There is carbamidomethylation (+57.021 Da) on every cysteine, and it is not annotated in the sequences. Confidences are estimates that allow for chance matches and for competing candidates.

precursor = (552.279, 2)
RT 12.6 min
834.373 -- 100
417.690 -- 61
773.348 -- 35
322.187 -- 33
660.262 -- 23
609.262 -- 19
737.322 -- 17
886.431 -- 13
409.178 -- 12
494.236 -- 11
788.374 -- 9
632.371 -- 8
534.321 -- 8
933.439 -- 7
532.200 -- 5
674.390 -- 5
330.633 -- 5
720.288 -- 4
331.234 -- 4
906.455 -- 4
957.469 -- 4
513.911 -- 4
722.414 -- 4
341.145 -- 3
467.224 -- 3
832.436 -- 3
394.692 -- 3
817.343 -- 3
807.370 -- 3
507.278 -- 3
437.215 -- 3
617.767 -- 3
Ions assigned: 322.187 (y2) | 341.145 (internal PQD) | 409.178 (y7-17^2) | 417.690 (y7^2) | 467.224 (y8^2) | 494.236 (y4) | 609.262 (y5) | 660.262 (internal PQDS(fo)GF) | 720.288 (y6-17) | 737.322 (y6) | 817.343 (y7-17) | 834.373 (y7) | 933.439 (y8)
Possible peptides:
1. VAVPQDS(fo)GFR: strong
PTMs: formylation on S7
Chemical formula: C48H74N14O16
Calculated mass: 1102.5407 Da
Intensity explained: 70%
Measured neutral mass: 1102.543 Da
Order not shown by the fragments: V1-A2, S7-G8, F9-R10

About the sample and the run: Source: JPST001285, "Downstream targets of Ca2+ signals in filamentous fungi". Digest: trypsin. The measurements used Q Exactive as the mass spectrometer and HCD for fragmentation.